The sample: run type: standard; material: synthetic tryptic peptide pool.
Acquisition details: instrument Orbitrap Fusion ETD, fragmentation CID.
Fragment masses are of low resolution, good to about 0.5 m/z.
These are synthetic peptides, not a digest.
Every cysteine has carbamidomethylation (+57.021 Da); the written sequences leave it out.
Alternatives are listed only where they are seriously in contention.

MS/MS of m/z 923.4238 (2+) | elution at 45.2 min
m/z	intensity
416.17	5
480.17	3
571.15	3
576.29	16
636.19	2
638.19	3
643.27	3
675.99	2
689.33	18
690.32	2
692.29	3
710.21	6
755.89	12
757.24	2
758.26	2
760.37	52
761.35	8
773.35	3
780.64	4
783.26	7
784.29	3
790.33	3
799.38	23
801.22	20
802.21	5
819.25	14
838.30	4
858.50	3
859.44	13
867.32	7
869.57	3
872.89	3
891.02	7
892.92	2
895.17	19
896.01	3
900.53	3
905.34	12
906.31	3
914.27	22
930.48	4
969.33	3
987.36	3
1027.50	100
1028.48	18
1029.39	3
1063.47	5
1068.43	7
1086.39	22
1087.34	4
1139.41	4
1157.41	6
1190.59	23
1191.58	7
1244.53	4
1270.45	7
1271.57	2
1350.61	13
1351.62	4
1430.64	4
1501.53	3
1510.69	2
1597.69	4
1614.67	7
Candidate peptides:
1) TFSCCYPAVALCALGR, very high, 99%
Modified residues: only the fixed ones; Calculated monoisotopic mass: 1844.8372 Da; Bond coverage: 14 of 15
Peak identities: y4 (416.17), y5 (576.29), y6 (689.33), y7 (760.37), y8 (859.44), y9 (930.48), y10 (1027.50), y11 (1190.59), y12 (1350.61), y12²⁺ (675.99), y13 (1510.69), y13²⁺ (755.89), y14 (1597.69), y14²⁺ (799.38), y15²⁺ (872.89), b6 (819.25), b8 (987.36), b9 (1086.39), b10 (1157.41), b11 (1270.45), b12 (1430.64), b13 (1501.53), b14 (1614.67), b5-H2O (638.19), b6-H2O (801.22), b8-H2O (969.33), b9-H2O (1068.43), b10-H2O (1139.41), prec-H2O²⁺ (914.27), y6 13C (690.32), y7 13C (761.35), y10 13C (1028.48), b9 13C (1087.34), y11 13C (1191.58), b11 13C (1271.57), y12 13C (1351.62)